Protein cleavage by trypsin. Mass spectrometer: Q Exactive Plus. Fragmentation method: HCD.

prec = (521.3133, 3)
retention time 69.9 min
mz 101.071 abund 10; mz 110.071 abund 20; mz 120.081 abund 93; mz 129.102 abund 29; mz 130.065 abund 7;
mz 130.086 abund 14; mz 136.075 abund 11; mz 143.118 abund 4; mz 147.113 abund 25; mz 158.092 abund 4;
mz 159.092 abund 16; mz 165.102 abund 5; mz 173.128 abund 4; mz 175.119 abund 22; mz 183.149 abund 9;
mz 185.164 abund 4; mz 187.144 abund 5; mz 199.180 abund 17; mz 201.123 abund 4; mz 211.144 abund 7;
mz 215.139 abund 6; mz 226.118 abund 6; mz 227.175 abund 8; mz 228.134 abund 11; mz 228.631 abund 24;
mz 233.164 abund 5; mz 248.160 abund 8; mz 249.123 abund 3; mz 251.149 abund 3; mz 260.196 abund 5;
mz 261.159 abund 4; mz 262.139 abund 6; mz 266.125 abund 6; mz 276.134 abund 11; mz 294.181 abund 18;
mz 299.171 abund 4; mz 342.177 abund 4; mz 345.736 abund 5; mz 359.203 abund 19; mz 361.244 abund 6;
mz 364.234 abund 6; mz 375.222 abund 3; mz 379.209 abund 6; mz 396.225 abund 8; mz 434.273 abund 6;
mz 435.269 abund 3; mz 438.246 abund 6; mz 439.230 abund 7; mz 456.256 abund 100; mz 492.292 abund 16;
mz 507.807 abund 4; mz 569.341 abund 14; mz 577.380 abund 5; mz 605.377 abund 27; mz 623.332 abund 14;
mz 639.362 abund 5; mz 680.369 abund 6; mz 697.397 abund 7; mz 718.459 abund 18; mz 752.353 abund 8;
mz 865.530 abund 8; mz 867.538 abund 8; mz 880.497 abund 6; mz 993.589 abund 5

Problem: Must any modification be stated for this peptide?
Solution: None.

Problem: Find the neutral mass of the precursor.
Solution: The value is 1560.918 Da, the product of (m/z − 1.00728) and 3.

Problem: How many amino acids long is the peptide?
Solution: Its length is 13 residues.

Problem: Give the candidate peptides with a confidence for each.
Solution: {"LLHQLIFQIPPSR": "99%"}

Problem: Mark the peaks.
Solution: y1 (175.119); y3 (359.203); y4 (456.256); y4 2+ (228.631); y5 (569.341); y6 (697.397); b2 (227.175); b3 (364.234); b4 (492.292); b5 (605.377); b6 (718.459); b7 (865.530); b8 (993.589); y1-NH3 (158.092); y3-NH3 (342.177); y4-H2O (438.246); y4-NH3 (439.230); y6-NH3 (680.369); a2 (199.180); a5 (577.380); internal-IP-CO (183.149); internal-IP (211.144); internal-IF-CO (233.164); internal-LH (251.149); internal-IF (261.159); internal-HQ (266.125); internal-FQ (276.134); internal-LHQ (379.209); imm. Q (101.071); imm. H (110.071); imm. F (120.081)

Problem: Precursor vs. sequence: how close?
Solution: The expected m/z is 521.3120, making the error +2.6 ppm.

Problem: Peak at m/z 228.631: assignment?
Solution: The peak at m/z 228.631 comes from y4 2+, that is, the last 4 residues (PPSR), charge 2+.